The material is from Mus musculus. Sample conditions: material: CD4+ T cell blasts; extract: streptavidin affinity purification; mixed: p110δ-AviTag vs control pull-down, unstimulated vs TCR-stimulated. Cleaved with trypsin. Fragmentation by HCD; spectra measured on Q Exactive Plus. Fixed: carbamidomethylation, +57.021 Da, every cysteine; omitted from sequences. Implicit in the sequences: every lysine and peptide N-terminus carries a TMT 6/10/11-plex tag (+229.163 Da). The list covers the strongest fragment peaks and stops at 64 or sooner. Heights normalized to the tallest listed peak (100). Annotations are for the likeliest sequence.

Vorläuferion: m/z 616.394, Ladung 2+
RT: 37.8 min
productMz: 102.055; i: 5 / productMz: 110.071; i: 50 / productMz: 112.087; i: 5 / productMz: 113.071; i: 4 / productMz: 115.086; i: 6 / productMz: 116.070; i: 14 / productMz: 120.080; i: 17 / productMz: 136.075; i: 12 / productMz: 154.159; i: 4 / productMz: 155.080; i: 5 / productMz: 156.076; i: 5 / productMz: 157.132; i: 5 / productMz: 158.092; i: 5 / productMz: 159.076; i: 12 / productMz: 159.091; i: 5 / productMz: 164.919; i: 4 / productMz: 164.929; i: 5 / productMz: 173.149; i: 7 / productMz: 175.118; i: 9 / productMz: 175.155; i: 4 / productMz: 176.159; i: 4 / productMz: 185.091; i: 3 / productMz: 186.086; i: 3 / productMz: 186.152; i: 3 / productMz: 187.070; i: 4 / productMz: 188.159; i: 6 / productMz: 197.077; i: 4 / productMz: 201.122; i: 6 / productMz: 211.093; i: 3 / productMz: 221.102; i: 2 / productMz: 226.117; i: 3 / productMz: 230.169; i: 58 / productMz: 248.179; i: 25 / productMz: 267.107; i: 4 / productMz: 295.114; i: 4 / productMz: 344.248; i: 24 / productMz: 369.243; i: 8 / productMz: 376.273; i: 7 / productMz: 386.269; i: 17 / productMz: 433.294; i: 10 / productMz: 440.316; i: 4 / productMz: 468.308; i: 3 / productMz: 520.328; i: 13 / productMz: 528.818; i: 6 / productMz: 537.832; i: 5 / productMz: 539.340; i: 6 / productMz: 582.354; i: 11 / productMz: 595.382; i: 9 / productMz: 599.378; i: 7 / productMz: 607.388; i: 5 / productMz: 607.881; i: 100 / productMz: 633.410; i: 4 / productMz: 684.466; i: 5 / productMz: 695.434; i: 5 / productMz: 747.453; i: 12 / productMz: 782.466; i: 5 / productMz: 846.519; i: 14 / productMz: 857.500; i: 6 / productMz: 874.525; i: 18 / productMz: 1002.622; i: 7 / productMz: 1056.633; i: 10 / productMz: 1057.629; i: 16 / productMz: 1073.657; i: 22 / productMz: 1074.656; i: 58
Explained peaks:
y1+ 376.273
y2+ 433.294
y3+ 520.328
y4+ 633.410
y5+ 747.453
y6+ 846.519
b1+ 386.269
b3+ 599.378
b2-NH3+ 468.308
b3-NH3+ 582.354
b4-NH3+ 695.434
b5-NH3+ 782.466
p-H2O++ 607.388
p-NH3++ 607.881
imm R-NH3 112.087
tag ion 230.169
Plausible peptides:
- RVNISGK - secure
Mods: only the fixed ones
Molecular formula: C48[13C]8H100N14[15N]2O14
Monoisotopic mass: 1230.7814 Da
Cleavages seen: 6 of 6
Protein's organism: Mus musculus
Order taken from the database: none